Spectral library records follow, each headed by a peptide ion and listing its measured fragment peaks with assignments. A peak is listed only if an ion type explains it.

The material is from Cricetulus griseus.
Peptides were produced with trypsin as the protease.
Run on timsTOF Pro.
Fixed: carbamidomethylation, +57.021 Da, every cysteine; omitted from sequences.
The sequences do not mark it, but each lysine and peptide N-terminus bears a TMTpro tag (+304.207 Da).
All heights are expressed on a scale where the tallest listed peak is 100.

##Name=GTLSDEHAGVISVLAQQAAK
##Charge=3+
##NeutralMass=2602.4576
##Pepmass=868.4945
mass	INTENSITY	annotation
110.072	100.0	imm(H)
1172.579	79.0	b9
1453.759	61.7	b12-H2O
1471.760	56.4	b12
1683.914	41.9	b14
1044.522	30.9	b7
920.545	30.4	y6
849.507	30.0	y5
721.447	28.3	y4
1754.959	26.7	b15
2603.465	26.0	prec
1570.833	25.7	b13
593.391	23.4	y3
2011.079	21.6	b17
907.464	21.0	b6
1115.560	18.8	b8
522.355	16.9	y2
778.422	16.7	b5
1542.841	12.5	a13
451.322	12.4	y1
1219.730	9.9	y9
1033.628	8.9	y7
862.492	7.6	prec-H2O^3+
Confidence in the match: very high, 99%

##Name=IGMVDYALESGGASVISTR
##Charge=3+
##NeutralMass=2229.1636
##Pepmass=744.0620
mass	INTENSITY	annotation
136.076	100.0	imm(Y)
820.453	84.9	b5
934.494	48.8	y10
847.463	30.0	y9
606.358	24.5	b3
1063.535	19.4	y11
1054.554	18.6	b7
983.518	16.1	b6
662.378	14.6	y6
175.121	13.2	y1
705.428	12.0	b4
475.317	9.9	b2
677.429	8.8	a4
1045.525	8.6	y11-H2O
112.085	6.7	imm(R-NH3)
418.297	6.3	b1
Confidence in the match: very high, 99%